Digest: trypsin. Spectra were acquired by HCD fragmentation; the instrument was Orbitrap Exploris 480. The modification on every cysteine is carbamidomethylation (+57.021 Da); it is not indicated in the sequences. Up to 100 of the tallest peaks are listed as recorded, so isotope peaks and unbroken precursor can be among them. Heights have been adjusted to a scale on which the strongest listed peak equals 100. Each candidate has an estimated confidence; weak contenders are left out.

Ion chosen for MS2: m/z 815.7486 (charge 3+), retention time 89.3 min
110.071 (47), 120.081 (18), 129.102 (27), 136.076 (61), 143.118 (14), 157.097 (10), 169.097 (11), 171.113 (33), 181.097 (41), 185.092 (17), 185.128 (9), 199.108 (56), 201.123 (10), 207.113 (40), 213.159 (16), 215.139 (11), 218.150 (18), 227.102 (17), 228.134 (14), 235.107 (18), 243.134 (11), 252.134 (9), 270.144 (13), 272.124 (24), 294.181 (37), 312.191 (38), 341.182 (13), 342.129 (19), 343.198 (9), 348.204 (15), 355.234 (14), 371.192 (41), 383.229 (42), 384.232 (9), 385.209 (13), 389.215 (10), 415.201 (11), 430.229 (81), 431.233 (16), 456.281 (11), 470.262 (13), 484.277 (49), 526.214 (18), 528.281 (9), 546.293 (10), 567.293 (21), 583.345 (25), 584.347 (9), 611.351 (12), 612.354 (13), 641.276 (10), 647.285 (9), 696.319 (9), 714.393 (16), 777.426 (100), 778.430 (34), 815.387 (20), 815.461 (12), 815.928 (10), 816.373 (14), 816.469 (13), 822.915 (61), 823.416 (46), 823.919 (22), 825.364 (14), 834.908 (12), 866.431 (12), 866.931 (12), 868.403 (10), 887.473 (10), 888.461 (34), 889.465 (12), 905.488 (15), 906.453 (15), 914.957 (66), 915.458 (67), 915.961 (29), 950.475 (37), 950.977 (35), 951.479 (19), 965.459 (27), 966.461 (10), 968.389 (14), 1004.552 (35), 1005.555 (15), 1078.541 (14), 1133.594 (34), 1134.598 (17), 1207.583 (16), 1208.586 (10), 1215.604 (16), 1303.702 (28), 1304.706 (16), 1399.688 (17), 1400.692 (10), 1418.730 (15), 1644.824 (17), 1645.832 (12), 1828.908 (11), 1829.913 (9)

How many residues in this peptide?
Peptide length = 23 residues.

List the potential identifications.
YAPTIAPSPEDGLEVQPLHPDKA
Confidence in the match: secure, 99%

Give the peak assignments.
110.071 imm. H; 136.076 imm. Y; 143.118 int GL-CO; 157.097 int PS-CO; 169.097 int AP; 171.113 int GL; 181.097 int PT-H2O; 185.092 int PS; 185.128 int IA; 199.108 int PT; 201.123 y2-NH3+; 207.113 a2+; 215.139 int TI; 218.150 y2+; 227.102 int PE; 228.134 int VQ; 235.107 b2+; 243.134 int LE; 252.134 int APT-H2O; 270.144 int APT; 294.181 int PTI-H2O; 312.191 int PTI; 341.182 int PDK; 342.129 int PED; 348.204 int PLH; 383.229 int APTI; 384.232 int APTI iso1; 389.215 y7++; 415.201 b4-H2O+; 430.229 y4+; 431.233 y4+ iso1; 470.262 int LEVQ; 526.214 int PSPED; 528.281 b5-H2O+; 546.293 b5+; 567.293 y5+; 641.276 int PEDGLE; 777.426 y7+; 778.430 y7+ iso1; 822.915 y15++; 823.416 y15++ iso1; 823.919 y15++ iso2; 866.431 y16++; 866.931 y16++ iso1; 887.473 y8-H2O+; 888.461 y8-NH3+; 889.465 y8-NH3+ iso1; 905.488 y8+; 914.957 y17++; 915.458 y17++ iso1; 915.961 y17++ iso2; 950.475 y18++; 950.977 y18++ iso1; 951.479 y18++ iso2; 1004.552 y9+; 1005.555 y9+ iso1; 1133.594 y10+; 1134.598 y10+ iso1; 1303.702 y12+; 1304.706 y12+ iso1; 1418.730 y13+; 1644.824 y15+; 1645.832 y15+ iso1; 1828.908 y17+; 1829.913 y17+ iso1

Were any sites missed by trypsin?
1, C-terminal to K22.

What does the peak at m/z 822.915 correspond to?
At m/z 822.915 the ion is y15++, which denotes the last 15 residues (PEDGLEVQPLHPDKA), charge 2+.

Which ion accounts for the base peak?
The peak at m/z 777.426 is the ion y7+, which here means the last 7 residues (PLHPDKA), charge 1+.

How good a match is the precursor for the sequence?
That is an error of +0.7 ppm, since the calculated m/z is 815.7481.